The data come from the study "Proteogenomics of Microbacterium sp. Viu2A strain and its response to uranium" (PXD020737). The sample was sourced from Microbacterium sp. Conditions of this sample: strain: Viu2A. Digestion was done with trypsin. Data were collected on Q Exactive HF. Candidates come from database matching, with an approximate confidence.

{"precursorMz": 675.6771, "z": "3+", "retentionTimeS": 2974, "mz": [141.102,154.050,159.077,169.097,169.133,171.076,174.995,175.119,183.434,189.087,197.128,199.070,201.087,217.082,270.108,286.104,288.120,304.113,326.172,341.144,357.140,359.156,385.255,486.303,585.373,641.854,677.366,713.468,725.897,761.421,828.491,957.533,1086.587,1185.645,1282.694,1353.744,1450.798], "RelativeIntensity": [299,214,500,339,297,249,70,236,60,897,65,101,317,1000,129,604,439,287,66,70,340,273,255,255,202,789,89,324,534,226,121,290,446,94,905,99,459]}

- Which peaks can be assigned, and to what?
  - y1 +R, 175.119
- y3 +PL, 385.255
- y4 +T, 486.303
- y5 +V, 585.373
- y6 +K, 713.468
- y7 +D, 828.491
- y8 +E, 957.533
- y9 +E, 1086.587
- y10 +V, 1185.645
- y11 +P, 1282.694
- y11++, 641.854
- y12 +A, 1353.744
- y12++, 677.366
- y13 +P, 1450.798
- y13++, 725.897
- y14++ +A, 761.421
- b2 +SE, 217.082
- b3 +S, 304.113
- b2-H2O, 199.070
- b3-H2O, 286.104
- b4-H2O, 357.140
- a2, 189.087
- internal AP-CO, 141.102
- internal SA, 159.077
- internal AP, 169.097
- internal PV-CO, 169.133
- internal PV, 197.128
- internal AE, 201.087
- internal ESA-H2O, 270.108
- internal ESA, 288.120
- internal PVE, 326.172
- internal SAEA, 359.156

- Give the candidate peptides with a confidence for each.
  1. SESAEAPAPVEEDKVTPLR (99%)